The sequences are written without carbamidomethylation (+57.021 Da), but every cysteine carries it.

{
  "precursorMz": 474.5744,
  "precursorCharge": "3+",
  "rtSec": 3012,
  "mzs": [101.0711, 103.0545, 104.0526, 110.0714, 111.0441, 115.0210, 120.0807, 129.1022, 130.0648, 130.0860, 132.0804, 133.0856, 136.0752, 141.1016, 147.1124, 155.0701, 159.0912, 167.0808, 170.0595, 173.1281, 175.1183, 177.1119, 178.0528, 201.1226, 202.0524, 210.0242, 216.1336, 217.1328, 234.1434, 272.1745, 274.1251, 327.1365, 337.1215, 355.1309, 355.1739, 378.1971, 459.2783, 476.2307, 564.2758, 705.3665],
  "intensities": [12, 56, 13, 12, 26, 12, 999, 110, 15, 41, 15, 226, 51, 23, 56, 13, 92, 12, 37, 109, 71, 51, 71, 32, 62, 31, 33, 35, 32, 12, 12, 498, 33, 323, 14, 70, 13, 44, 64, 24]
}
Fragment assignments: 147.1124 (y1 +K), 234.1434 (y2 +S), 378.1971 (y4 +GS), 564.2758 (y5 +W), 201.1226 (b2 +SI), 129.1022 (y1-H2O), 130.0860 (y1-NH3), 216.1336 (y2-H2O), 274.1251 (y5-NH3^2), 173.1281 (a2), 101.0711 (Q immonium), 104.0526 (M immonium), 159.0912 (W immonium)
Interpretation: SIQMDGLLWGSSK
Match probability: 90%
Competing matches: none
Modifications: none
Calculated monoisotopic mass: 1420.7021 Da
Precursor mass error: -0.5 ppm
Observed mass: 1420.701 Da
Residues whose order the peaks leave open: S1-I2, Q3-L8, G10-S11

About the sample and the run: Species of origin: Xenopus laevis. The sample: material: oocyte lysate, cross-linked, size-exclusion void-volume fractions; time: stage II oocyte. Cleaved with trypsin. Data were collected on Q Exactive.